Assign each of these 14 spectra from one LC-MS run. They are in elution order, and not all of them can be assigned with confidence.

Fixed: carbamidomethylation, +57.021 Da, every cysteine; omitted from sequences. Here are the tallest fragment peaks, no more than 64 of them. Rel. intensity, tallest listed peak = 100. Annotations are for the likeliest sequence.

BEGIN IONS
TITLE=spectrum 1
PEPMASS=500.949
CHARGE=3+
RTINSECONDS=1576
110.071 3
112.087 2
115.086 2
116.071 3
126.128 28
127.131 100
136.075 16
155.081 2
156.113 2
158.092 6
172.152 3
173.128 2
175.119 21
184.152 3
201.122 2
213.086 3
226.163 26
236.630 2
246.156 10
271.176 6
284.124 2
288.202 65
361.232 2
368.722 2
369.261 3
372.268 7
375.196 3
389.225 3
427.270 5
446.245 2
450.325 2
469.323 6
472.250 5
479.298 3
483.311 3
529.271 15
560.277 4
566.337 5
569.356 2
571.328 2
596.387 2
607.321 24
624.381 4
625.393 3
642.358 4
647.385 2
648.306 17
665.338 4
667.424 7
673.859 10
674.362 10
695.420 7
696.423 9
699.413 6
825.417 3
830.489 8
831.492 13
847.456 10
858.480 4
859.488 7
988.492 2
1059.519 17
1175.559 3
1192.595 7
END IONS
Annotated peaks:
  175.119 y1 +R
  246.156 y2 +A
  375.196 y3 +E
  472.250 y4 +P
  236.630 y4 2+
  529.271 y5 +G
  642.358 y6 +I
  369.261 b3 +LVR
  624.381 b6 +PSA
  695.420 b7 +A
  858.480 b8 +Y
  158.092 y1-NH3
  596.387 a6
  667.424 a7
  830.489 a8
  112.087 imm. R-NH3
  136.075 imm. Y
  696.423 b7 13C
  831.492 a8 13C
  859.488 b8 13C
Interpretation: LVRPSAAYIGPEAR selected as M+1
Confidence: 0.99
Species: Actinosynnema pretiosum | Measured neutral mass: 1499.825 Da (M+1 peak) | Residues whose order the peaks leave open: L1-R3, P4-A6

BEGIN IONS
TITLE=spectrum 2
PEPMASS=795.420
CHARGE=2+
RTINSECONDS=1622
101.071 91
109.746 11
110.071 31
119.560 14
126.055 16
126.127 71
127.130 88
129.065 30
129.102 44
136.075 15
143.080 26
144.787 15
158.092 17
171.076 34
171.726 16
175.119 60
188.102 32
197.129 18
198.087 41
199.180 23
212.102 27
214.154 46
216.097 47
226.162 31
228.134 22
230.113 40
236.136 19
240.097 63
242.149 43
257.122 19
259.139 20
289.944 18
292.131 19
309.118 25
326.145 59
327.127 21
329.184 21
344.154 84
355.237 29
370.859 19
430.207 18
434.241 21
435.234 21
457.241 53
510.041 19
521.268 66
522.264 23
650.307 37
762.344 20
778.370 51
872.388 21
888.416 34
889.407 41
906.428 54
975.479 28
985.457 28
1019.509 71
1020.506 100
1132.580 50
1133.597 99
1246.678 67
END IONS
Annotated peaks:
  175.119 y1 +R
  434.241 y4 +GTT
  521.268 y5 +S
  650.307 y6 +E
  778.370 y7 +Q
  906.428 y8 +Q
  1019.509 y9 +I
  1132.580 y10 +L
  216.097 b2 +NT
  344.154 b3 +Q
  457.241 b4 +L
  158.092 y1-NH3
  259.139 y2-NH3
  888.416 y8-H2O
  889.407 y8-NH3
  198.087 b2-H2O
  326.145 b3-H2O
  327.127 b3-NH3
  188.102 a2
  101.071 imm. Q
  1020.506 y9 13C
Interpretation: NTQLLIQQESGTTR selected as M+1
Confidence: 0.99
Species: Actinosynnema pretiosum | Measured neutral mass: 1588.825 Da (M+1 peak) | Residues whose order the peaks leave open: N1-T2, G11-T13

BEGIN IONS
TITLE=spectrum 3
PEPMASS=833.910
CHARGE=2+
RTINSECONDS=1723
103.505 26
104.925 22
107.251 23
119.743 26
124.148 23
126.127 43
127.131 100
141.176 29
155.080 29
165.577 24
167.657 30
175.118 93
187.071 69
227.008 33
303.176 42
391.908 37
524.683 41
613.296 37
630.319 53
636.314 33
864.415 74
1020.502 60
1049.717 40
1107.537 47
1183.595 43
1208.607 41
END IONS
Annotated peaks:
  175.118 y1 +R
  303.176 y3 +GA
  630.319 y6 +PTE
  864.415 y8 +YA
  1020.502 y10 +GV
  1107.537 y11 +S
  187.071 b2 +DA
  613.296 y6-NH3
Interpretation: DAVTATSGVYAPTEGAR selected as M+1
Confidence: 0.99
Species: Actinosynnema pretiosum | Measured neutral mass: 1665.805 Da (M+1 peak) | Residues whose order the peaks leave open: D1-A2, V3-T6, G8-V9, Y10-A11, P12-E14, G15-A16

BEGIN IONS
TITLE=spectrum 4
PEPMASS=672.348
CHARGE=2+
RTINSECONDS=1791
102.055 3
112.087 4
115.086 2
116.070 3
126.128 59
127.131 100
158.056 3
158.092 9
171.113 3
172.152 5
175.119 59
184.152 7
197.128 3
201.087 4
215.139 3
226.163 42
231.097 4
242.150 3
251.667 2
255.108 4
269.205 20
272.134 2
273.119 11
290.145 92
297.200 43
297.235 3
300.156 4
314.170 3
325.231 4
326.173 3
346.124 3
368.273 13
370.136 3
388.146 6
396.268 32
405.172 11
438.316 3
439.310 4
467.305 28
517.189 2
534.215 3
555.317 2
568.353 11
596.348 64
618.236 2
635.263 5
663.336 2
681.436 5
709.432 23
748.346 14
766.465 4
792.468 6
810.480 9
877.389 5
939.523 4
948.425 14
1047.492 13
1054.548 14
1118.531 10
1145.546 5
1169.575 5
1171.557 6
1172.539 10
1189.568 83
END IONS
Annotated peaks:
  175.119 y1 +R
  290.145 y2 +D
  405.172 y3 +D
  534.215 y4 +E
  635.263 y5 +T
  748.346 y6 +L
  877.389 y7 +E
  948.425 y8 +A
  1047.492 y9 +V
  1118.531 y10 +A
  596.348 b6
  709.432 b7 +L
  810.480 b8 +T
  939.523 b9 +E
  1054.548 b10 +D
  1169.575 b11 +D
  158.092 y1-NH3
  272.134 y2-H2O
  273.119 y2-NH3
  388.146 y3-NH3
  517.189 y4-NH3
  618.236 y5-NH3
  792.468 b8-H2O
  663.336 precursor-H2O 2+
  171.113 AV internal
  197.128 LT-H2O internal
  201.087 AE internal
  215.139 LT internal
  231.097 TE internal
  242.150 AVA internal
  300.156 VAE internal
  314.170 AEL internal
  346.124 TED internal
  102.055 imm. E
  112.087 imm. R-NH3
Interpretation: PKAVAELTEDDR
Confidence: 0.90
Species: Actinosynnema pretiosum | Measured neutral mass: 1342.681 Da | Residues whose order the peaks leave open: P1-K2

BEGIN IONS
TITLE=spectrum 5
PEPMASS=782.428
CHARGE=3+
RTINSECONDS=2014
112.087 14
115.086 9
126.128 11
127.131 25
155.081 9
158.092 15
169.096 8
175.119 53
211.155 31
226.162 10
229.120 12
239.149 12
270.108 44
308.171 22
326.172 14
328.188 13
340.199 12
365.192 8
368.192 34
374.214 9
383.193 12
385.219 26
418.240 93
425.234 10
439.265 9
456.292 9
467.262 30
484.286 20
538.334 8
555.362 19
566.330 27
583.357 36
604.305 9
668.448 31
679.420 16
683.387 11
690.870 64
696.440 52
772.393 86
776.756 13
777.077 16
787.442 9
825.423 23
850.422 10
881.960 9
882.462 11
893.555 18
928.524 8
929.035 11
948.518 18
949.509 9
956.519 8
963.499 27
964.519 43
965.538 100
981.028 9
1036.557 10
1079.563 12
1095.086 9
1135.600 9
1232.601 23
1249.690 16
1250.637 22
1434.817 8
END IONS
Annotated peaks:
  175.119 y1 +R
  418.240 y4 +ATA
  604.305 y6 +AD
  772.393 y8 +PA
  690.870 y15 2+
  825.423 y18 2+ +PGD
  881.960 y19 2+ +L
  981.028 y21 2+ +VV
  1095.086 y23 2+ +VE
  385.219 b3 +RVE
  484.286 b4 +V
  583.357 b5 +V
  696.440 b6 +L
  965.538 b9 +PGD
  1249.690 b13
  787.442 b16 2+ +PAR
  964.519 b20 2+
  158.092 y1-NH3
  1079.563 y11-NH3
  1135.600 y12-H2O
  239.149 b2-NH3
  368.192 b3-NH3
  467.262 b4-NH3
  566.330 b5-NH3
  948.518 b9-NH3
  456.292 a4
  555.362 a5
  668.448 a6
  776.756 precursor-NH3 3+
  155.081 PG internal
  169.096 PA internal
  229.120 VE internal
  270.108 PGD internal
  328.188 VEV internal
  383.193 LPGD internal
  112.087 imm. R-NH3
  882.462 y19 2+ 13C
Interpretation: RVEVVLPGDLGGGPARPAADATAR
Confidence: 0.90
Species: Actinosynnema pretiosum | Measured neutral mass: 2344.262 Da | Residues whose order the peaks leave open: V2-E3, P7-D9, L10-G13, P14-R16, P17-A18, A19-D20, A21-A23

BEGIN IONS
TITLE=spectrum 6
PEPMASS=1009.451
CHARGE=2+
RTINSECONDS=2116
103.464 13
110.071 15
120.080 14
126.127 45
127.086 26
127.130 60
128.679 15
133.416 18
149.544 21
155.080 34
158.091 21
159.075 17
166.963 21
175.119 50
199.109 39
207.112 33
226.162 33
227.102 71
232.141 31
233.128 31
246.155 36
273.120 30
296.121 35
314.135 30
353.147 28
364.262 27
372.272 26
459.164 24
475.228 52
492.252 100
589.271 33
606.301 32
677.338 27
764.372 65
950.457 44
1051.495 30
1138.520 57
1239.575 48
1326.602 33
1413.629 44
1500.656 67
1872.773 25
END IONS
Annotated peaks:
  175.119 y1 +R
  232.141 y2 +G
  492.252 y4 +PY
  606.301 y5 +N
  677.338 y6 +A
  764.372 y7 +S
  950.457 y8 +W
  1051.495 y9 +T
  1138.520 y10 +S
  1239.575 y11 +T
  1326.602 y12 +S
  1413.629 y13 +S
  1500.656 y14 +S
  158.091 y1-NH3
  475.228 y4-NH3
  589.271 y5-NH3
  207.112 a2
  127.086 GP-CO internal
  155.080 GP internal
  159.075 SA internal
  199.109 PE-CO internal
  227.102 PE internal
  273.120 SAN internal
  314.135 PES internal
  120.080 imm. F
Interpretation: SFGPESSSTSTWSANPYGR
Confidence: 0.99
Species: Actinosynnema pretiosum | Measured neutral mass: 2016.887 Da | Residues whose order the peaks leave open: S1-E5, P16-Y17

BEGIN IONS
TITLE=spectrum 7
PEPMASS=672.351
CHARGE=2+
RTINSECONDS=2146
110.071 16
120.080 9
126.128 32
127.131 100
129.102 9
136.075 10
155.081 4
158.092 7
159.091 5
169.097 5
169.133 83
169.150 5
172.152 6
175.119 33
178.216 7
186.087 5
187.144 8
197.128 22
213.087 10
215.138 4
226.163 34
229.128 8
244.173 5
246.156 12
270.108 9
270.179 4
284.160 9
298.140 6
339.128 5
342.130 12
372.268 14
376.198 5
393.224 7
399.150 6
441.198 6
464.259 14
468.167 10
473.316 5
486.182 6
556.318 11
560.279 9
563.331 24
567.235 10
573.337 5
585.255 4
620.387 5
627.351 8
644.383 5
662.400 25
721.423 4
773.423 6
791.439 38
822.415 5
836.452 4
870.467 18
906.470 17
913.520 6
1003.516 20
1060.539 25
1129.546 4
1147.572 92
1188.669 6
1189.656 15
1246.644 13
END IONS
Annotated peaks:
  175.119 y1 +R
  246.156 y2 +A
  393.224 y3 +F
  464.259 y4 +A
  563.331 y5 +V
  662.400 y6 +V
  791.439 y7 +E
  906.470 y8 +D
  1003.516 y9 +P
  1060.539 y10 +G
  1147.572 y11 +S
  1246.644 y12 +V
  197.128 b2 +PV
  284.160 b3 +S
  158.092 y1-NH3
  229.128 y2-NH3
  376.198 y3-NH3
  773.423 y7-H2O
  169.133 a2
  155.081 GP internal
  213.087 PD internal
  270.108 GPD internal
  270.179 VVA internal
  342.130 PDE internal
  399.150 GPDE internal
  441.198 PDEV internal
  120.080 imm. F
Interpretation: PVSGPDEVVAFAR
Confidence: 0.99
Species: Actinosynnema pretiosum | Measured neutral mass: 1342.687 Da | Residues whose order the peaks leave open: none

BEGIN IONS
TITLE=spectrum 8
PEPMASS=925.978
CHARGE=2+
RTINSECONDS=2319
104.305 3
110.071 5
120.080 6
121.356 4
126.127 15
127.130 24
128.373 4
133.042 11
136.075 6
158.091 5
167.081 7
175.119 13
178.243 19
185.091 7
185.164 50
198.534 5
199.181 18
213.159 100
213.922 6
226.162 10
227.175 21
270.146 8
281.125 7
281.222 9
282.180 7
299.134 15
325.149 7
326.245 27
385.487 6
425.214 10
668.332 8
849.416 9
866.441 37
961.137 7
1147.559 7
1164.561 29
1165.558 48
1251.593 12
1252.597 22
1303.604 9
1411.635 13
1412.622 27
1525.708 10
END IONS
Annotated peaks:
  175.119 y1 +R
  425.214 y3 +YS
  668.332 y6 +GSV
  866.441 y8 +PT
  1164.561 y11 +PSN
  1251.593 y12 +S
  1411.635 y13 +C
  213.159 b2 +VL
  326.245 b3 +L
  158.091 y1-NH3
  849.416 y8-NH3
  185.164 a2
  167.081 SP-H2O internal
  185.091 SP internal
  199.181 LL-CO internal
  227.175 LL internal
  281.125 PSN-H2O internal
  299.134 PSN internal
  133.042 imm. C(cam)
  136.075 imm. Y
  1165.558 y11 13C
  1252.597 y12 13C
Interpretation: VLLLCSPSNPTGSVYSR selected as M+1
Confidence: 0.98
Species: Actinosynnema pretiosum | Measured neutral mass: 1849.941 Da (M+1 peak) | Residues whose order the peaks leave open: V1-L2, P7-N9, P10-T11, G12-V14, Y15-S16

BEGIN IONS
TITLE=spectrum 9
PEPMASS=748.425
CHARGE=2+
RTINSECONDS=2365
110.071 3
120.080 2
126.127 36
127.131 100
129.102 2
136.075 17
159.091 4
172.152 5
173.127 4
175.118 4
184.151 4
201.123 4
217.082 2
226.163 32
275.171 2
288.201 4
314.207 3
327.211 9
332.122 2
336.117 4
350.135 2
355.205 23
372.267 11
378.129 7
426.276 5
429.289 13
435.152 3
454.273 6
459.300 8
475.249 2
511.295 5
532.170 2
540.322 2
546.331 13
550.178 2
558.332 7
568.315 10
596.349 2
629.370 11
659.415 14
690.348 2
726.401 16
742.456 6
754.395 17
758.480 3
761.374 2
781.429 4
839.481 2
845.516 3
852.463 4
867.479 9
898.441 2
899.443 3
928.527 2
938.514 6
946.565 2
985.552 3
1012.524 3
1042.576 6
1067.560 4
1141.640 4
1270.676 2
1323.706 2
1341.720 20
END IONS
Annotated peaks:
  175.118 y1 +R
  690.348 y6
  761.374 y7 +A
  898.441 y8 +H
  201.123 b2 +TV
  314.207 b3 +L
  596.349 b12 2+
  173.127 a2
  110.071 imm. H
  899.443 y8 13C
Interpretation: TVLAVIHAAESVER selected as M+1
Confidence: 0.40
Runners-up: VVMRILRHANMR (prob. 0.15); none of these (prob. 0.45)
The fragments do not clearly separate these candidates.
Measured neutral mass: 1494.835 Da (M+1 peak)

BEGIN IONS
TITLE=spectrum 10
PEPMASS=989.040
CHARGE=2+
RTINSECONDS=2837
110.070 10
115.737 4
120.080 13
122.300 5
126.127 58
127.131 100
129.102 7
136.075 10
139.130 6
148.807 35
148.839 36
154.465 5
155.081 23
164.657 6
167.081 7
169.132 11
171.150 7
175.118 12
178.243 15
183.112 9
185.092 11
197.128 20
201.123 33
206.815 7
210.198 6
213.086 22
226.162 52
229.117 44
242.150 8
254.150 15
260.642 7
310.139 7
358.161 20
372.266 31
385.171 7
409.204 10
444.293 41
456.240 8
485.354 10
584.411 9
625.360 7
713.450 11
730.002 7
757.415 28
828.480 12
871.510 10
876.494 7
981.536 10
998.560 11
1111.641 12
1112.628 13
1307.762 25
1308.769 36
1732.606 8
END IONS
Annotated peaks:
  175.118 y1 +R
  444.293 y4 +AVV
  757.415 y7 +PTD
  998.560 y9 +QL
  1111.641 y10 +I
  1307.762 y12 +PV
  229.117 b2 +VE
  358.161 b3 +E
  981.536 y9-NH3
  201.123 a2
  310.139 PDP internal
  385.171 PTDA internal
  409.204 VPDP internal
  1308.769 y12 13C
Interpretation: VEEVPDPVIQLPTDAVVR selected as M+1
Confidence: 0.90
Species: Actinosynnema pretiosum | Measured neutral mass: 1976.065 Da (M+1 peak) | Residues whose order the peaks leave open: V1-E2, V4-D6, P7-V8, Q10-L11, P12-D14, A15-V17

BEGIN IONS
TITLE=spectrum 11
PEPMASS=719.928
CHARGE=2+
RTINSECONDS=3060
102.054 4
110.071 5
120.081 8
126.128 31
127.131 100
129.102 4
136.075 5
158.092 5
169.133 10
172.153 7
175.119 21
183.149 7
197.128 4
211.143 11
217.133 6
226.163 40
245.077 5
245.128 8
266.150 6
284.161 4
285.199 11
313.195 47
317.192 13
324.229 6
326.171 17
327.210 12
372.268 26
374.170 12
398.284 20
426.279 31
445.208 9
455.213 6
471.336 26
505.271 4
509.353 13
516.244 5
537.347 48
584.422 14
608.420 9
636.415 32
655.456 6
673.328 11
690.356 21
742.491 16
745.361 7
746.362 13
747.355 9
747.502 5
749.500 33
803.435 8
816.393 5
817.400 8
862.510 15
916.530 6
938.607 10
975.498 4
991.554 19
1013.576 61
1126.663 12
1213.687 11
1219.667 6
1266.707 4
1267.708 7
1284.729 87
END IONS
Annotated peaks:
  175.119 y1 +R
  317.192 y3 +AA
  690.356 y6 +PFE
  803.435 y7 +L
  916.530 y8 +L
  1013.576 y9 +P
  1126.663 y10 +L
  1213.687 y11 +S
  426.279 b4
  636.415 b6 +PL
  749.500 b7 +L
  158.092 y1-NH3
  673.328 y6-NH3
  324.229 LPL internal
  374.170 PFE internal
  445.208 PFEA internal
  516.244 PFEAA internal
  102.054 imm. E
  120.081 imm. F
Interpretation: PKSLPLLPFEAAR
Confidence: 0.99
Species: Actinosynnema pretiosum | Measured neutral mass: 1437.841 Da | Residues whose order the peaks leave open: P1-K2, P8-E10

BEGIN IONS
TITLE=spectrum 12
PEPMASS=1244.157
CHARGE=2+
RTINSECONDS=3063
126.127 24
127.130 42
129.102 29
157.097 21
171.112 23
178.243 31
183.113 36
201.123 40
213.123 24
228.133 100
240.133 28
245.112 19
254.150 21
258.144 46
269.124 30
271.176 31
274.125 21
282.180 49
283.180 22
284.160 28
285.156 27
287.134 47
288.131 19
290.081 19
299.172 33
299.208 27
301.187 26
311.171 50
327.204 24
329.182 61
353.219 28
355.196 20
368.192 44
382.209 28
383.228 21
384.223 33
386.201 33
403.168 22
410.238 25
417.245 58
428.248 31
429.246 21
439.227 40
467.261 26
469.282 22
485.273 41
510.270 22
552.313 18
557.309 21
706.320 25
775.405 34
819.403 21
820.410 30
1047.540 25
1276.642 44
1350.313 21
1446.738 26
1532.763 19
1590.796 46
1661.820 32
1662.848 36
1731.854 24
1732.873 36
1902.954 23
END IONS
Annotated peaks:
  417.245 y3 +LRE
  706.320 y5 +CE
  819.403 y6 +L
  1276.642 y11
  1446.738 y13 +AV
  1590.796 y15 +GS
  1661.820 y16 +A
  1732.873 y17 +A
  1902.954 y19 +AV
  228.133 b3 +AGV
  327.204 b4 +V
  428.248 b5 +T
  485.273 b6 +G
  287.134 y2-NH3
  410.238 b5-H2O
  467.261 b6-H2O
  299.208 a4
  240.133 VTG-H2O internal
  258.144 VTG internal
  299.172 VAAG internal
  329.182 TGVA internal
  403.168 LCE internal
  820.410 y6 13C
Interpretation: AGVVTGVAVAAGSAVTQ(deam)GAVLCELRE selected as M+1
Confidence: 0.90
Species: Actinosynnema pretiosum | Measured neutral mass: 2486.299 Da (M+1 peak) | Residues whose order the peaks leave open: A1-V3, A8-V9, G12-S13, A14-V15, T16-V20, C22-E23, L24-E26

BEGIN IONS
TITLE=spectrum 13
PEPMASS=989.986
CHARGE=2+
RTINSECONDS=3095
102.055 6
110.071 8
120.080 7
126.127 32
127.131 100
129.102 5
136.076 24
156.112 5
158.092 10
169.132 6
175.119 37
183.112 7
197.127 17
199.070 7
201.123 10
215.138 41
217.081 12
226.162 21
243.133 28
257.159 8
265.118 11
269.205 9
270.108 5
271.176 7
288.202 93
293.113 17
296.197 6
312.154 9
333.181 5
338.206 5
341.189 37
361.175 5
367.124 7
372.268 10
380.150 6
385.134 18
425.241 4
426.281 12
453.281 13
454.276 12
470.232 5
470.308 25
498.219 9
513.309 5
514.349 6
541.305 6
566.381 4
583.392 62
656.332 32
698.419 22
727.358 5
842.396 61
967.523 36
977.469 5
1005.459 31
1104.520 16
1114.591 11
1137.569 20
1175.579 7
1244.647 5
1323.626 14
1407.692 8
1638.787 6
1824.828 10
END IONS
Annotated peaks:
  175.119 y1 +R
  470.308 y4 +PVV
  583.392 y5 +L
  698.419 y6 +D
  967.523 y9 +PGD
  1114.591 y10 +F
  243.133 b2 +EL
  158.092 y1-NH3
  257.159 y2-NH3
  453.281 y4-NH3
  338.206 b3-H2O
  425.241 b4-H2O
  102.055 a1
  215.138 a2
  270.108 PGD internal
  296.197 PVV internal
  385.134 PGDD internal
  498.219 PGDDL internal
  120.080 imm. F
  136.076 imm. Y
Interpretation: ELLSEYEFPGDDLPVVR selected as M+1
Confidence: 0.90
Species: Actinosynnema pretiosum | Measured neutral mass: 1977.957 Da (M+1 peak) | Residues whose order the peaks leave open: E1-L2, L3-E7, P9-D11, P14-V16

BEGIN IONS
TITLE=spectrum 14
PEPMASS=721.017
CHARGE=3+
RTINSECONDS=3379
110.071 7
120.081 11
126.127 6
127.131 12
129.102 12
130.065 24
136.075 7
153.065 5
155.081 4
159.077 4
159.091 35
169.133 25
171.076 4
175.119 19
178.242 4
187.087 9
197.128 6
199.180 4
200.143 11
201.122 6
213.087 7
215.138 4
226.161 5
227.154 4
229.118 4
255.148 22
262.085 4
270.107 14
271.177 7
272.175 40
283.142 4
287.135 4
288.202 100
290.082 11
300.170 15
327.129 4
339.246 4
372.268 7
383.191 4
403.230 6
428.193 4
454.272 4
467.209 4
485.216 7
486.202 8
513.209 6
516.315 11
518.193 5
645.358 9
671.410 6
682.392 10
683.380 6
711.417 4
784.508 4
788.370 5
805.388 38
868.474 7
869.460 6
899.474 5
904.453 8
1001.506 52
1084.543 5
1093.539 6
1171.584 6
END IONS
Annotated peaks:
  175.119 y1 +R
  288.202 y2 +L
  403.230 y3 +D
  516.315 y4 +I
  645.358 y5 +E
  805.388 y6 +C
  904.453 y7 +V
  1001.506 y8 +P
  300.170 b2 +WL
  271.177 y2-NH3
  1084.543 y9-CH4SO
  1171.584 y10-CH4SO
  272.175 a2
  155.081 GP internal
  169.133 PV-CO internal
  197.128 PV internal
  201.122 ID-CO internal
  213.087 PD internal
  229.118 ID internal
  262.085 CE-CO internal
  270.107 GPD internal
  290.082 CE internal
  327.129 GPDG internal
  383.191 LGPD internal
  486.202 PVCE internal
  518.193 CEID internal
  159.091 imm. W
Interpretation: WLLGPDGWSM(ox)PVCEIDLR selected as M+1
Confidence: 0.98
Species: Actinosynnema pretiosum | Measured neutral mass: 2160.029 Da (M+1 peak) | Residues whose order the peaks leave open: W1-L2, L3-M10

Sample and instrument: Source species: Actinosynnema pretiosum. The study asks which proteins of the ansamitocin P-3 (AP-3) producer Actinosynnema pretiosum bind its own product. Cell lysates were photo-crosslinked with an AP-3-derived diazirine-alkyne probe (QG-YNE) or a control probe lacking AP-3 (dead-YNE), enriched on streptavidin, and compared by TMT 2-plex in three assays with different UV exposure times. Mycelial lysate incubated with probe, UV 365 nm crosslinking, click to biotin-azide, streptavidin enrichment, on-bead trypsin digestion, TMT 126 (dead-YNE) / 127 (QG-YNE) labelling; nanoLC PepMap C18, Orbitrap Fusion Lumos. The sample: strain: ATCC 31280; material: mycelium cell lysate; genotype: wild type; extract: photoaffinity probe pull-down, streptavidin enrichment; tmt mix: dead-YNE control probe (126) and QG-YNE AP-3 probe (127). Proteins were cut into peptides with trypsin. The peptide ions were fragmented by HCD; the mass spectrometer was Orbitrap Fusion Lumos.